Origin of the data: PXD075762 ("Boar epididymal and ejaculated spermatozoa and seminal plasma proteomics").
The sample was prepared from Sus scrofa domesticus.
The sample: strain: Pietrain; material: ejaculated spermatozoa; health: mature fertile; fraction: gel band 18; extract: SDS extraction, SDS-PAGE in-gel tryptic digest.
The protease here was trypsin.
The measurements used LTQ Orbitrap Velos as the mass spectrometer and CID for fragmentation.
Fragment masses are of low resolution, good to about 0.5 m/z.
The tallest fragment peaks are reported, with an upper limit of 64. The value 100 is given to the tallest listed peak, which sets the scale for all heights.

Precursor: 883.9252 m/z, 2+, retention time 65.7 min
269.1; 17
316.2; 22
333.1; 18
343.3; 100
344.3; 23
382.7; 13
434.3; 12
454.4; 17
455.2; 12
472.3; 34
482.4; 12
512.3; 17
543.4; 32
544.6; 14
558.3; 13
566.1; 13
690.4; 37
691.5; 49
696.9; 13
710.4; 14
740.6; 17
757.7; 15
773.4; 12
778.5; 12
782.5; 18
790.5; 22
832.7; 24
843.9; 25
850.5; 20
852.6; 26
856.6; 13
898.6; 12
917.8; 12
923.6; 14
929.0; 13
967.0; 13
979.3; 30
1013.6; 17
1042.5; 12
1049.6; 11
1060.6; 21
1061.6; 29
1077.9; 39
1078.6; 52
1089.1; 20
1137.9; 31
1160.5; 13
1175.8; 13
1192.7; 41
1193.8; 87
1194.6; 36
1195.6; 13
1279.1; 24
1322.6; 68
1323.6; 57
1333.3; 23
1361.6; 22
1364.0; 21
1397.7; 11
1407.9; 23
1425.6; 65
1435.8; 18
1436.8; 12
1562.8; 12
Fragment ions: 343.3 = y3; 472.3 = y4; 543.4 = y5; 690.4 = y6; 1192.7 = y10; 1562.8 = y13; 333.1 = b3; 850.5 = b7; 454.4 = y4-H2O; 316.2 = b3-NH3; 558.3 = b5-NH3; 544.6 = y5 isotope
Candidates:
#1 M[Oxidation]GQLEGW[Dioxidation]QVFAEPKV, probability 0.85
#2 anything else, probability 0.15
Formula: C79H119N19O25S; Monoisotopic mass: 1765.8345 Da; Mass error: +0.7 ppm; Matched intensity: 23%; Bond coverage: 8 of 14